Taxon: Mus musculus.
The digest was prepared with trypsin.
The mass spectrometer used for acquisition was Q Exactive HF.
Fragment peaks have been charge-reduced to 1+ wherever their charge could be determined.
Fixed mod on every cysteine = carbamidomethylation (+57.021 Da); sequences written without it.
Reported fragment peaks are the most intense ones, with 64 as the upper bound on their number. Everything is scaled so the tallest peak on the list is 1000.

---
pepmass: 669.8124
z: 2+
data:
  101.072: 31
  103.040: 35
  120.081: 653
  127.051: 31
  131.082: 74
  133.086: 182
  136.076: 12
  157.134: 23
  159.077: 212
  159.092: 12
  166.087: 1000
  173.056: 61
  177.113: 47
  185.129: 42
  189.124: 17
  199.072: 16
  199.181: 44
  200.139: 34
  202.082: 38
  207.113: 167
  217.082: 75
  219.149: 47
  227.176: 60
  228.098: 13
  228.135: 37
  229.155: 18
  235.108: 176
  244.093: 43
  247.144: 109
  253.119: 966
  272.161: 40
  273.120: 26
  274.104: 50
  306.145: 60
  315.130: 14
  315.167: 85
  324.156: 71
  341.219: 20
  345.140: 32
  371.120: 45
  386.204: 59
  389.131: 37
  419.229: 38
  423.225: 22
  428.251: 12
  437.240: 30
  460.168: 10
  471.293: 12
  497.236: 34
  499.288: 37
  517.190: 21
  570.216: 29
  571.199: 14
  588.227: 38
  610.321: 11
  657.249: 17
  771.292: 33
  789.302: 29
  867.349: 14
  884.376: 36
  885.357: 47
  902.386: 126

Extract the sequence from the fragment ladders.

From precursor m/z 669.8124 and charge 2+, the neutral mass comes to 1337.610 Da.

Take water plus a proton (19.018) as the start and read the y series from the C-terminus:
y1 166.087: +147.069 = F
y2 253.119: +87.032 = S
y3 324.156: +71.037 = A
y4 437.240: +113.084 = L/I
Last y -> MH+ (whole peptide): 901.38 = a gap, left open

Starting from a proton (1.007), the b series reads from the N-terminus:
b2 173.056: +172.049 = tentatively D + G, order unknown
b3 274.104: +101.048 = T
b4 389.131: +115.027 = D
b5 517.190: +128.059 = Q
b6 588.227: +71.037 = A
b8 789.302: +201.075 = tentatively N + S, order unknown
b9 902.386: +113.084 = L/I

Reading, N- to C-terminus: [gap 172.049]TDQA[gap 201.075]LLASF (unresolved stretches are given as masses). Any L could be I.

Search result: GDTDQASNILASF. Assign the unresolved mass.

172.049: GD, 172.048 by calculation
201.075: SN, 201.075 by calculation
Its calculated mass is 1337.610 Da, and the precursor gives 1337.610.

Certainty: firm
Identified fragments: immonium Q at 101.07, immonium F at 120.08, int AS-CO at 131.08, int LA-CO at 157.13, int AS at 159.08, y1 at 166.09, b2 at 173.06, int LA at 185.13, int DT-H2O at 199.07, int IL-CO at 199.18, int NI-CO at 200.14, int SN at 202.08, int DT at 217.08, int IL at 227.18, int NI at 228.14, y2-H2O at 235.11, int DQ at 244.09, y2 at 253.12, int LAS at 272.16, int ASN at 273.12, b3 at 274.10, y3-H2O at 306.15, int DQA at 315.13, int SNI at 315.17, y3 at 324.16, int NIL at 341.22, int TDQ at 345.14, b4-H2O at 371.12, int ASNI at 386.20, b4 at 389.13, y4-H2O at 419.23, int SNIL at 428.25, y4 at 437.24, int DTDQ at 460.17, b5 at 517.19, b6-H2O at 570.22, b6-NH3 at 571.20, b6 at 588.23, b7-H2O at 657.25, b8-H2O at 771.29, b8 at 789.30, b9-H2O at 884.38, b9-NH3 at 885.36, b9 at 902.39